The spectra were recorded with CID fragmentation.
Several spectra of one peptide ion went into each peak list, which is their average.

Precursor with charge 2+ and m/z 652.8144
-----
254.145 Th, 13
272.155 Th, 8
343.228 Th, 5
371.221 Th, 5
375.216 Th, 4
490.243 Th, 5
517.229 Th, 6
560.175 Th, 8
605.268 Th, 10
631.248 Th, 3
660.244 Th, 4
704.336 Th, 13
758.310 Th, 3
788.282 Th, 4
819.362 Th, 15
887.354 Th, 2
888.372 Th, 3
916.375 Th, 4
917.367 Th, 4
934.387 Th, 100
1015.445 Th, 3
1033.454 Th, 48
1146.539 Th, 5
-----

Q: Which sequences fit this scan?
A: ASLVN(+0.98)DVDDVEK - 99%

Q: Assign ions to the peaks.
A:
  934.39 y8
  1033.45 y9
  819.36 y7
  704.34 y6
  254.15 b3-H2O
  605.27 y5
  272.16 b3
  517.23 y9²⁺
  490.24 y4
  1146.54 y10
  371.22 b4
  343.23 a4
  375.22 y3
  916.38 y8-H2O
  917.37 y8-NH3
  1015.45 y9-H2O